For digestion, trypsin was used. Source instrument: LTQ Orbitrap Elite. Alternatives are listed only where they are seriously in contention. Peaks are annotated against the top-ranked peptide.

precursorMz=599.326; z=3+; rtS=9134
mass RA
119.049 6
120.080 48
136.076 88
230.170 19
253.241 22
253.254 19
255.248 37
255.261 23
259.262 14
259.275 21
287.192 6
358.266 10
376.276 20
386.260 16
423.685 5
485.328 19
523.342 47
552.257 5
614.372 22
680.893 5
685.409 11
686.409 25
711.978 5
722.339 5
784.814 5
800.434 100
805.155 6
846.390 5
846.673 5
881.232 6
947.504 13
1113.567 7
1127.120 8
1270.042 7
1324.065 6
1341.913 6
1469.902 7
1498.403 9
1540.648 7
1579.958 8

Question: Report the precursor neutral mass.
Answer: Computed: 1794.956 Da. Method: (m/z − 1.00728) × 3.

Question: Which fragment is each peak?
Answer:
376.276  y1
523.342  y2
686.409  y3
287.192  b1
386.260  b2
485.328  b3
614.372  b4
685.409  b5
800.434  b6
947.504  b7
358.266  a2
120.080  immonium F
136.076  immonium Y
230.170  whole tag

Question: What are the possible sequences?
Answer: [+229.1629]-GVVEADFYYFK[+229.1629] [0.99]

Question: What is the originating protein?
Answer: Vitellogenin (MGAL_10B083961, A0A8B6F3S5), residues 966 to 976.

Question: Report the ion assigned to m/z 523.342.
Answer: It is y2 at m/z 523.342: the last 2 residues (FK), charge 1+.

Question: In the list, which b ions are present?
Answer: b1, b2, b3, b4, b5, b6 and b7.